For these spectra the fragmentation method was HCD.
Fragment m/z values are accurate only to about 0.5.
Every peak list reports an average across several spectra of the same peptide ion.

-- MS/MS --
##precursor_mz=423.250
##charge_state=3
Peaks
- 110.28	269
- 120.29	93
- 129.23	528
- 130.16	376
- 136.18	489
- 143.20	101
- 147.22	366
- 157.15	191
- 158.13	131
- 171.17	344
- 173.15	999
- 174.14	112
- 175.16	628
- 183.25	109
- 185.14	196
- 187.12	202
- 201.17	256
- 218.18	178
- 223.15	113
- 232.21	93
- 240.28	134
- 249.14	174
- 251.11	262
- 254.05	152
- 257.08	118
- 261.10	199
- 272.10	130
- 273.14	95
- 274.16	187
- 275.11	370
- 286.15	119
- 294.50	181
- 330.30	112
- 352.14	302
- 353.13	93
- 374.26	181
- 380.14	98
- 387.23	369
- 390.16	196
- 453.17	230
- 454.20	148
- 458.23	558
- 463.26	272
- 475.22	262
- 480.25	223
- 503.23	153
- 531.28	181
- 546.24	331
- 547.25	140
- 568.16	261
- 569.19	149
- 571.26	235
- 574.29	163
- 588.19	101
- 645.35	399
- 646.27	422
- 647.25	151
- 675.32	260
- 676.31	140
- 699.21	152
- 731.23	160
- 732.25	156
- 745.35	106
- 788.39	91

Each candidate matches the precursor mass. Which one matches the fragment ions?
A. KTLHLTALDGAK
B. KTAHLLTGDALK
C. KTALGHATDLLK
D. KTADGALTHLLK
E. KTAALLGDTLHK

A. Totals of matched b and y ions: 11 for A, 4 for B, 4 for C, 4 for D and 1 for E.

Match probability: 99%
Fragment ions:
* 147.22 = y(1)
* 218.18 = y(2)
* 257.08 = y(3)-H2O
* 275.11 = y(3)
* 390.16 = y(4)
* 463.26 = y(9)²⁺ or b(4)-NH3
* 480.25 = b(4)
* 503.23 = y(5)
* 574.29 = y(6)
* 675.32 = y(7)
* 676.31 = y(7) isotope
* 788.39 = y(8)